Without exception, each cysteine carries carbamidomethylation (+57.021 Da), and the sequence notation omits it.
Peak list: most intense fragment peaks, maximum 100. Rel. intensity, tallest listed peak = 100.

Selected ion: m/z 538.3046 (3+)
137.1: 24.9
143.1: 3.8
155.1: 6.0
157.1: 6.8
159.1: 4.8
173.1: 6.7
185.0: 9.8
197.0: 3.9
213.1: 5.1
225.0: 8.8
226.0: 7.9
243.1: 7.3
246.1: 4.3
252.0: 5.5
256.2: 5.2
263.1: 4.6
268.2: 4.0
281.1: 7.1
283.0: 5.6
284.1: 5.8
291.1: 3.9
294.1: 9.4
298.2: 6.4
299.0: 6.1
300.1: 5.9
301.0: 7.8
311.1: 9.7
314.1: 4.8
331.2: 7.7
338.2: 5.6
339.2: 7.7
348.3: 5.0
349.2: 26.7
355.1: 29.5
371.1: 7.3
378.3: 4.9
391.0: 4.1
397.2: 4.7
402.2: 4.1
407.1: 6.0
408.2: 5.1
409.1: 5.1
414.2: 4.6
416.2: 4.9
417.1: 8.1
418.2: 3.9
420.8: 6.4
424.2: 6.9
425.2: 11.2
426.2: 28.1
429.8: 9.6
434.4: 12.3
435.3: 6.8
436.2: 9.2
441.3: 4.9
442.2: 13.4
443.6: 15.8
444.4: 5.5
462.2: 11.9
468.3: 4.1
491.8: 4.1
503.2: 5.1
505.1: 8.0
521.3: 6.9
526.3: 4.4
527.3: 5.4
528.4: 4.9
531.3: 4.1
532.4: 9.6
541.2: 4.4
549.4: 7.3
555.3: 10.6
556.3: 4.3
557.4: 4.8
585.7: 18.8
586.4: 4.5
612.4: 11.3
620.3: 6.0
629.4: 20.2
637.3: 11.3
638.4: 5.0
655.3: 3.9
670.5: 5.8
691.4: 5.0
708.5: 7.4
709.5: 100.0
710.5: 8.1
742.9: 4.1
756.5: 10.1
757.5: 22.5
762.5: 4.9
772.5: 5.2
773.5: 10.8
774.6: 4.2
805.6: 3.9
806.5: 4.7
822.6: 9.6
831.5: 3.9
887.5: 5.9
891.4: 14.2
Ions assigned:
- 155.1: y1
- 268.2: y2
- 612.4: y5
- 709.5: y6
- 822.6: y7
- 243.1: b2
- 655.3: b6
- 137.1: y1-H2O
- 637.3: b6-H2O
- 773.5: b7-H2O
- 426.2: y4 or b4-NH3
- 532.4: precursor-H2O^3
- 159.1: Imm-W
- 710.5: y6 M+1
- 774.6: b7-H2O M+1
Candidate sequences: {"QNISPDK(+8)IPWSALK(+8)": "99%"}
Formula: C61[13C]12H117N15[15N]4O21
Mass error: -2.2 ppm
Matched intensity: 28%
Backbone bonds with an ion: 7 of 13
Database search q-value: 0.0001
From protein: Cytoplasmic dynein 1 heavy chain 1 (DYNC1H1, Q14204)
Protein positions: 4231-4244
Species: Homo sapiens
Neutral mass: 1611.892 Da

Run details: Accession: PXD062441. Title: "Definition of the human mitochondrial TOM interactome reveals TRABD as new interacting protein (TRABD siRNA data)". Derived from Homo sapiens. The sample: strain: HEK293 Flp-In T-REx; material: whole cell lysate; medium: SILAC DMEM high glucose with 10% dialyzed FBS; time: 72 h after siRNA transfection; silac mix: TRABD siRNA versus non-targeting siRNA. Proteins were proteolysed with trypsin. Note that the data were acquired on Orbitrap Ascend with HCD fragmentation. Low-resolution MS/MS; allow 0.5 m/z on fragment masses.